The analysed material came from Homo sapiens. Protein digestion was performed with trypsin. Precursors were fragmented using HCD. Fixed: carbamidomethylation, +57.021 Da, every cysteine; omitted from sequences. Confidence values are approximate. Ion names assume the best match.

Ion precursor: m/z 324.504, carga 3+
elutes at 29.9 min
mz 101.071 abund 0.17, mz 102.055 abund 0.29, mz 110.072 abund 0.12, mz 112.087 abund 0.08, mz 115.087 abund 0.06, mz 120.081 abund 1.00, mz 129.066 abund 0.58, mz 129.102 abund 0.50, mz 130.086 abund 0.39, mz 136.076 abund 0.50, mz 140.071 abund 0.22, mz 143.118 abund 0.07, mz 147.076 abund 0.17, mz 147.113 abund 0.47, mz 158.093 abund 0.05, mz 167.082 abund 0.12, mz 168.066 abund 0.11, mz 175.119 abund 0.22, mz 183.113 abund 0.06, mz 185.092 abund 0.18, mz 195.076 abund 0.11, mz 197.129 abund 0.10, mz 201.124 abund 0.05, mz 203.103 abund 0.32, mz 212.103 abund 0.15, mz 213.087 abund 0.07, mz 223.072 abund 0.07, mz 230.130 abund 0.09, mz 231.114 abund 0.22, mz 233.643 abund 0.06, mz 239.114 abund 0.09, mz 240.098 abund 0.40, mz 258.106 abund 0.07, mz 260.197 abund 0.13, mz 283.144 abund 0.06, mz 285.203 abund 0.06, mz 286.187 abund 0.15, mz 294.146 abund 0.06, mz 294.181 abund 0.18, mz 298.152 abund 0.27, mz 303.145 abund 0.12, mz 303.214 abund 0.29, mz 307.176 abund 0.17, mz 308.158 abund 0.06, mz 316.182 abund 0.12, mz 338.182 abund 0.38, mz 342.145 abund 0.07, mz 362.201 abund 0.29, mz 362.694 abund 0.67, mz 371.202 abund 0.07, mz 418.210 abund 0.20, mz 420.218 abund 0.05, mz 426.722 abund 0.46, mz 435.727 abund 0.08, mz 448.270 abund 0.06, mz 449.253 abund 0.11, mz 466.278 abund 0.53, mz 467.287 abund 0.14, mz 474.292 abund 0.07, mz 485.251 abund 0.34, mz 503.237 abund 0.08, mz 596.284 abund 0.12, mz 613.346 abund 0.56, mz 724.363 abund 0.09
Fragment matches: [(101.071, "imm Q"), (102.055, "imm E"), (112.087, "imm R-NH3"), (120.081, "imm F"), (129.102, "y1-H2O"), (130.086, "y1-NH3"), (136.076, "imm Y"), (147.113, "y1"), (203.103, "a2"), (213.087, "b2-H2O"), (233.643, "y3^2+"), (285.203, "y2-H2O"), (286.187, "y2-NH3"), (303.214, "y2"), (307.176, "y4^2+"), (362.694, "y5-NH3^2+"), (371.202, "y5^2+"), (426.722, "y6-H2O^2+"), (435.727, "y6^2+"), (448.270, "y3-H2O"), (449.253, "y3-NH3"), (466.278, "y3"), (613.346, "y4")]
Candidates: {"TEQFYRK": "confident"}
Modifications: none; Formula: C44H66N12O13; Monoisotopic mass: 970.4872 Da; Share of listed intensity explained: 53%; Bonds covered: 6 of 6; Source protein: Ribosomal L1 domain-containing protein 1 (RSL1D1, O76021); Residues: 110-116